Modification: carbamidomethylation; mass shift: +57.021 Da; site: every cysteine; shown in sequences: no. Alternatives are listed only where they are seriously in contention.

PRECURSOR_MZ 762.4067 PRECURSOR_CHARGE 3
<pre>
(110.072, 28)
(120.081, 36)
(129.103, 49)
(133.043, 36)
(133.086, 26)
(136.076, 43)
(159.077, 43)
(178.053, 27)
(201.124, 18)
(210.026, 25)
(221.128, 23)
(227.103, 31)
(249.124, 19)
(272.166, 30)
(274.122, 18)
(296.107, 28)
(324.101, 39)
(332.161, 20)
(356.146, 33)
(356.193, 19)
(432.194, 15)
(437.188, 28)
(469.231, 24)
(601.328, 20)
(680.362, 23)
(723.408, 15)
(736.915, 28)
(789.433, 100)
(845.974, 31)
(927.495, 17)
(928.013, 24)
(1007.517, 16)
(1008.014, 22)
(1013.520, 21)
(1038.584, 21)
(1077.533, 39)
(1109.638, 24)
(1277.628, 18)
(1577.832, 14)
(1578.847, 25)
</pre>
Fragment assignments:
mz,ion
356.193,y3
1038.584,y9
1109.638,y10
1577.832,y14
789.433,y14++
845.974,y15++
927.495,y16++
1007.517,y17++
159.077,b2
272.166,b3
432.194,b4
201.124,y2-H2O
356.146,internal-PEE
437.188,internal-LCY
469.231,internal-LPEE
110.072,imm H
133.043,imm C(cam)
136.076,imm Y
1008.014,y17++ iso1
1578.847,y14 iso1
Best match: TGLCYLPEELAALQKLEHLS
ID confidence: highly likely
Modified residues: only the fixed ones | Bonds covered: 8 of 19 | Species: Homo sapiens | Observed mass: 2284.198 Da

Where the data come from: The sample was sourced from Homo sapiens. Experimental condition: strain: HUVEC; material: endothelial cell lysate immunoprecipitate; treatment: VEGF; time: 60 min; method: nanoLC-MS/MS Q Exactive, label-free DDA. Precursor fragmentation: HCD.